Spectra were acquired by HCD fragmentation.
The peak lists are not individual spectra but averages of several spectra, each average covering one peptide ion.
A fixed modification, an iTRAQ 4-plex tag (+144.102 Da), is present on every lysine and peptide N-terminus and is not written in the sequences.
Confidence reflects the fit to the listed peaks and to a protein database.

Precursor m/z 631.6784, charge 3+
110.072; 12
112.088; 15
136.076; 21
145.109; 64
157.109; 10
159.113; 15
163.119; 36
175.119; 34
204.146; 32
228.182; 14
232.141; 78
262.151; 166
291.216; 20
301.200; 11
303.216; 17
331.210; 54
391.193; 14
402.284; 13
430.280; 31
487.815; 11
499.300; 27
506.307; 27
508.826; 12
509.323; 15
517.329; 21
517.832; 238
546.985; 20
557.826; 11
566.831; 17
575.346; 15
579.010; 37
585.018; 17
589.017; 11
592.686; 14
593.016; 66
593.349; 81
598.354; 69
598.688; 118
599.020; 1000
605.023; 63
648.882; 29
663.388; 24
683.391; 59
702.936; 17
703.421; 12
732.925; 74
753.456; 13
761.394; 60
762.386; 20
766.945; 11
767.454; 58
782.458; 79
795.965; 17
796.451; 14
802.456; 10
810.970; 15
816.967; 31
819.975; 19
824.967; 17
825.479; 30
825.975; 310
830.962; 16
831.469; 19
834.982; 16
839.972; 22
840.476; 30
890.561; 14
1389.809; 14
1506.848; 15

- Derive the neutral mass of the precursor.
  1892.013 Da, i.e. (m/z − 1.00728) × 3.

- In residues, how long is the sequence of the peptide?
  12 amino acid residues.

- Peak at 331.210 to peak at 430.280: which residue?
  Observed difference: 99.070. Matching residue: valine (V). Residue mass: 99.068.

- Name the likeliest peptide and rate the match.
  {"SVVS(+79.97)FDKVKESR": "99%"}

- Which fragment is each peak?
  112.088 imm R-NH3
145.109 tag ion
157.109 y1-H2O
175.119 y1
204.146 a1
232.141 b1
262.151 y2
303.216 a2
331.210 b2
391.193 y3
402.284 a3
430.280 b3
499.300 b4-H3PO4
508.826 y6-H2O++
509.323 y6-NH3++
517.832 y6++
566.831 b8-H3PO4++
575.346 y7++
599.020 prec-H3PO4+++
648.882 y8++
663.388 y4
683.391 y9-H3PO4++
702.936 b9-H3PO4++
732.925 y10-H3PO4++
761.394 b6-H3PO4
762.386 b6-H3PO4 isotope
767.454 b10-H3PO4++
782.458 y11-H3PO4++
810.970 b11-H3PO4++

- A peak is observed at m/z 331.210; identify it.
  At m/z 331.210: b2, corresponding to the first 2 residues (SV), charge 1+.

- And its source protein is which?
  Scaffold attachment factor B1 (Safb, D3YXK2), residues 623 to 634.

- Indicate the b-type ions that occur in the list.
  b1, b2 and b3.